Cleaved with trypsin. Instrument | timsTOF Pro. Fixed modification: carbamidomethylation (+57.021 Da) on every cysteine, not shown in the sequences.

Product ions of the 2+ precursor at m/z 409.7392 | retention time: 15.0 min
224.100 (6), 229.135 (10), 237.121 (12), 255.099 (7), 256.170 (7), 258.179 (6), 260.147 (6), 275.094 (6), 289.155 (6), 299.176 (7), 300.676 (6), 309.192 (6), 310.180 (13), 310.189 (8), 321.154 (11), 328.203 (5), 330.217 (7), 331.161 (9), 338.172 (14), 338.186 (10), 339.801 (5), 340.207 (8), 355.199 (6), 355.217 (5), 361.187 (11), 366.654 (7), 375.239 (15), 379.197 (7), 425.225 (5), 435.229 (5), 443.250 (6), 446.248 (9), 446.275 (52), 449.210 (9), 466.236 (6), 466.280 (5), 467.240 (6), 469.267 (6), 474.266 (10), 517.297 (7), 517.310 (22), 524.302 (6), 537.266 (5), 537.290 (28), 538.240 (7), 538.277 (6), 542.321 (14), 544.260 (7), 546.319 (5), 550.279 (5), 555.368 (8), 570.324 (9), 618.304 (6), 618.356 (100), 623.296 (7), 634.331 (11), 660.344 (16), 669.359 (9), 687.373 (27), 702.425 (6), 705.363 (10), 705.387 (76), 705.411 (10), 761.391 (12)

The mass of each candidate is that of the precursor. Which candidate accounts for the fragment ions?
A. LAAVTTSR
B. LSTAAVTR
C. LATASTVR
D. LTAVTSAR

(B)

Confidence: very strong
Peak labels: 375.239 -> y3, 446.275 -> y4, 517.310 -> y5, 618.356 -> y6, 705.387 -> y7, 300.676 -> y6-18^2+, 687.373 -> y7-18, 355.199 -> b4-18, 331.161 -> internal STAA